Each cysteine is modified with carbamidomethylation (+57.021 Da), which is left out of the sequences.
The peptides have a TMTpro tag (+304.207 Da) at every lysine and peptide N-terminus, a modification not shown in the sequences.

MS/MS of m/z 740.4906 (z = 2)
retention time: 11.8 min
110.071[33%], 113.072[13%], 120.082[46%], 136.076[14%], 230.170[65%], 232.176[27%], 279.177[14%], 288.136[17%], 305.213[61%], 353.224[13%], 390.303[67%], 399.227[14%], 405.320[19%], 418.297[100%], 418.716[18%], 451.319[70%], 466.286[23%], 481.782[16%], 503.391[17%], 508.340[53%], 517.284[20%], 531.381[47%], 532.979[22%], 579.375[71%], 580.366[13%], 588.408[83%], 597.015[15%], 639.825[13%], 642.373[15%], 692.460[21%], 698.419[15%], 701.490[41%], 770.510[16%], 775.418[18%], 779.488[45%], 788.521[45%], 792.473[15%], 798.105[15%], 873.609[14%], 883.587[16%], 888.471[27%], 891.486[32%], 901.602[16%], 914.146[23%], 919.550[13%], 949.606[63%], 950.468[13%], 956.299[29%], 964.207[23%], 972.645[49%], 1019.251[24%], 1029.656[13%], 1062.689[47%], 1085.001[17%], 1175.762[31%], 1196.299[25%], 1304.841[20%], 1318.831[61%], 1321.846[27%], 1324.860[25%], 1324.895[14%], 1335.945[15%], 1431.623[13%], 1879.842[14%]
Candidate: LLGLSLAGK [very high, 99%]
Modified residues: only the fixed ones; Elemental formula: C56[13C]14H124N12[15N]4O17; Precursor error: -1.0 ppm; Matched intensity: 51%; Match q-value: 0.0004; Source protein: Lymphatic vessel endothelial hyaluronic acid receptor 1 (LYVE1, Q9Y5Y7)
Interpreted peaks:
110.071[33%] "unassigned", 113.072[13%] "unassigned", 120.082[46%] "unassigned", 136.076[14%] "unassigned", 230.170[65%] "unassigned", 232.176[27%] "unassigned", 279.177[14%] "unassigned", 288.136[17%] "unassigned", 305.213[61%] "tag ion", 353.224[13%] "unassigned", 390.303[67%] "a(1)+", 399.227[14%] "unassigned", 405.320[19%] "unassigned", 418.297[100%] "b(1)+", 418.716[18%] "unassigned", 451.319[70%] "y(1)+", 466.286[23%] "unassigned", 481.782[16%] "unassigned", 503.391[17%] "a(2)+", 508.340[53%] "y(2)+", 517.284[20%] "unassigned", 531.381[47%] "b(2)+", 532.979[22%] "unassigned", 579.375[71%] "y(3)+", 580.366[13%] "unassigned", 588.408[83%] "b(3)+", 597.015[15%] "unassigned", 639.825[13%] "unassigned", 642.373[15%] "unassigned", 692.460[21%] "y(4)+", 698.419[15%] "unassigned", 701.490[41%] "b(4)+", 770.510[16%] "b(5)-H2O+", 775.418[18%] "unassigned", 779.488[45%] "y(5)+", 788.521[45%] "b(5)+", 792.473[15%] "unassigned", 798.105[15%] "unassigned", 873.609[14%] "a(6)+", 883.587[16%] "b(6)-H2O+", 888.471[27%] "unassigned", 891.486[32%] "unassigned", 901.602[16%] "b(6)+", 914.146[23%] "unassigned", 919.550[13%] "unassigned", 949.606[63%] "y(7)+", 950.468[13%] "unassigned", 956.299[29%] "unassigned", 964.207[23%] "unassigned", 972.645[49%] "b(7)+", 1019.251[24%] "unassigned", 1029.656[13%] "b(8)+", 1062.689[47%] "y(8)+", 1085.001[17%] "unassigned", 1175.762[31%] "unassigned", 1196.299[25%] "unassigned", 1304.841[20%] "unassigned", 1318.831[61%] "unassigned", 1321.846[27%] "unassigned", 1324.860[25%] "unassigned", 1324.895[14%] "unassigned", 1335.945[15%] "unassigned", 1431.623[13%] "unassigned", 1879.842[14%] "unassigned"

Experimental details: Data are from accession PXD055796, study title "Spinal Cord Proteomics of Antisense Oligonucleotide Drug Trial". Taxon: Homo sapiens. Conditions of this sample: run type: fraction series; material: spinal cord tissue; extract: high-pH reversed-phase peptide fraction; fraction: 54. The enzyme used for digestion was trypsin. Fragment spectra were generated by HCD and measured on Orbitrap Astral.